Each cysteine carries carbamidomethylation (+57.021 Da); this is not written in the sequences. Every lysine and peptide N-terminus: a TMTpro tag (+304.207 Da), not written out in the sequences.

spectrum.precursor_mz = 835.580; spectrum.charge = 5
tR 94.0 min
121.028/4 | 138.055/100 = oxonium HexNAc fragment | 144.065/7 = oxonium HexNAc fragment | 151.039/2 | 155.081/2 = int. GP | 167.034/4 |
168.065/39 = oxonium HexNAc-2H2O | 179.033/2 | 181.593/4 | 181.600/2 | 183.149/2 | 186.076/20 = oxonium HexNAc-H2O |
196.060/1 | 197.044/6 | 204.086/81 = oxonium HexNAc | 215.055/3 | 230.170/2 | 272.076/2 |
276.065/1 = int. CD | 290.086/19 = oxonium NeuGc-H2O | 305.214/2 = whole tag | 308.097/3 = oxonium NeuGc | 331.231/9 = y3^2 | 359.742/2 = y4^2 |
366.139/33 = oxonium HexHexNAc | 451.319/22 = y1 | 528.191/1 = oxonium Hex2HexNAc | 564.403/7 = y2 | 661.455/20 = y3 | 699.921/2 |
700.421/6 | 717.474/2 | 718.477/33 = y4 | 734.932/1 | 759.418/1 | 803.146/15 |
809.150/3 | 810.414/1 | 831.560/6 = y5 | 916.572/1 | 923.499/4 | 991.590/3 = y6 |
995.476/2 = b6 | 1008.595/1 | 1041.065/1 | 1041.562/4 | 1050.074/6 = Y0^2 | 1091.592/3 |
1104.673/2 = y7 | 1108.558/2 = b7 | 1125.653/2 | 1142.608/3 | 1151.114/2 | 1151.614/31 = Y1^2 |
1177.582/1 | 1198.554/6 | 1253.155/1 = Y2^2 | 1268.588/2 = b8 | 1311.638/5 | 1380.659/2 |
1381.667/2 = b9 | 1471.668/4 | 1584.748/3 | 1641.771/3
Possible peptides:
1) N(HexNAc4Hex4NeuGc2)STLCDLCIGPLK (90%)
PTMs: an N-glycan of composition HexNAc4Hex4NeuGc2 on N1
Monoisotopic mass: 4172.8506 Da
Bond coverage: 7 of 12
Precursor neutral mass: 4172.864 Da
Order not shown by the fragments: N1-D6

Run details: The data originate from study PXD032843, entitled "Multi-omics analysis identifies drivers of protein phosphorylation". Sample: Mus musculus. Experimental condition: strain: Collaborative Cross strains (mixed in multiplex); material: heart; treatment: fasted 6 hours; extract: Fe-NTA phosphopeptide enrichment; multiplexed samples: male and female mice of 58 Collaborative Cross strains plus pooled reference. Peptides were produced with trypsin as the protease. Frag. method: HCD.